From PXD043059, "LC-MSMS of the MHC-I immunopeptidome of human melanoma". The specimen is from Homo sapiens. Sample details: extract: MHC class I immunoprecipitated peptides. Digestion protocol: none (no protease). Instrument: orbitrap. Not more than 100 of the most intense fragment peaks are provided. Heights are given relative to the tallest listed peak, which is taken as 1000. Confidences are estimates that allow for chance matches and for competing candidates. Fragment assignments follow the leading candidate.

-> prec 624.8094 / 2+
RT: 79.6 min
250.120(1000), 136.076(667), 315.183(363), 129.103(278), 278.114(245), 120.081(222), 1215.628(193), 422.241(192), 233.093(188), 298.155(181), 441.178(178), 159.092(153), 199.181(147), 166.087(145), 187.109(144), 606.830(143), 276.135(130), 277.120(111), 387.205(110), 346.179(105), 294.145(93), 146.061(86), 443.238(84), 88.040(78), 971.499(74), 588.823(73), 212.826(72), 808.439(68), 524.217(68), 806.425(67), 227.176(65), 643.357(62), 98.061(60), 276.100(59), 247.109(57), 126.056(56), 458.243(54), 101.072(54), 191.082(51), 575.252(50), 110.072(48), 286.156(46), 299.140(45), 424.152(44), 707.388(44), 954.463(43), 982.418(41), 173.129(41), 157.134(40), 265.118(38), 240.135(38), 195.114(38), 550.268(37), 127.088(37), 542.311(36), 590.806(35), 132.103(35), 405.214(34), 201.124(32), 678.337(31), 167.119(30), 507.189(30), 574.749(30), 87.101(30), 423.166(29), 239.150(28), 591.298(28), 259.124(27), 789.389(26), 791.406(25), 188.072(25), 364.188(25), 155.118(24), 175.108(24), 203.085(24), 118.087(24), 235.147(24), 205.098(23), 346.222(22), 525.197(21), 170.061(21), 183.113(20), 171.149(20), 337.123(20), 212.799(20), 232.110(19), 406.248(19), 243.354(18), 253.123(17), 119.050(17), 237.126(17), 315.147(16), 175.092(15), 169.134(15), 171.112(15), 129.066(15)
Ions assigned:
- 166.09: y1
- 294.15: y2
- 422.24: y3
- 707.39: y5
- 808.44: y6
- 971.50: y7
- 278.11: b2
- 441.18: b3
- 276.14: y2-H2O
- 277.12: y2-NH3
- 405.21: y3-NH3
- 591.30: y4-NH3
- 791.41: y6-NH3
- 423.17: b3-H2O
- 424.15: b3-NH3
- 524.22: b4-H2O
- 525.20: b4-NH3
- 250.12: a2
- 173.13: int TV-CO
- 183.11: int TV-H2O
- 201.12: int TV
- 237.13: int YT-CO
- 247.11: int YT-H2O
- 265.12: int YT
- 286.16: int VW
- 315.18: int WK
- 346.18: int YTV-H2O
- 364.19: int YTV
- 387.21: int TVW
- 443.24: int WKQ
- 542.31: int VWKQ
- 550.27: int YTVW
- 101.07: imm. Q
- 120.08: imm. F
- 136.08: imm. Y
- 159.09: imm. W
Candidates, best first:
* NYYTVWKQF (confidence 0.99)
PTMs: none
Monoisotopic mass: 1247.5975 Da
Explained intensity: 59%
Bonds covered: 6 of 8
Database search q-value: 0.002
Protein match: ER degradation-enhancing alpha-mannosidase-like protein 2 (EDEM2, Q9BV94)
Position in protein: 338-346
Organism: Homo sapiens
Order not shown by the fragments: N1-Y2, V5-W6